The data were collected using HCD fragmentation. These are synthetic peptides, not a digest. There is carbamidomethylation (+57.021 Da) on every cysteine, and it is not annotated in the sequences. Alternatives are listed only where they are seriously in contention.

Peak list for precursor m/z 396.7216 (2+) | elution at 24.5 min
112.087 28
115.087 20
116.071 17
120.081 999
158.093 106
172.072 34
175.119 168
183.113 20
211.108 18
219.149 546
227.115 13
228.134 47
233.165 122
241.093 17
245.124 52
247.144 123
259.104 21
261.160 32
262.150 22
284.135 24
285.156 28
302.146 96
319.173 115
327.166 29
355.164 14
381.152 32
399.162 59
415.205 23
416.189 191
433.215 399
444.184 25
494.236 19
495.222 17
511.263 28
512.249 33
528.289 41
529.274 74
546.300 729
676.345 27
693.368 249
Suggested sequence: VFLNGSR
P(correct): 0.99
Mods: none; Formula: C35H57N11O10; Precursor error: -0.4 ppm; Share of listed intensity explained: 92%; Cleavages seen: 6 of 6; Measured neutral mass: 791.429 Da
Assignments: 175.119 [y1] | 262.150 [y2] | 319.173 [y3] | 433.215 [y4] | 546.300 [y5] | 693.368 [y6] | 247.144 [b2] | 158.093 [y1-NH3] | 245.124 [y2-NH3] | 302.146 [y3-NH3] | 415.205 [y4-H2O] | 416.189 [y4-NH3] | 528.289 [y5-H2O] | 529.274 [y5-NH3] | 676.345 [y6-NH3] | 219.149 [a2] | 172.072 [internal NG] | 228.134 [internal LN] | 233.165 [internal FL-CO] | 241.093 [internal NGS-H2O] | 259.104 [internal NGS] | 261.160 [internal FL] | 285.156 [internal LNG] | 112.087 [R-NH3 immonium] | 120.081 [F immonium]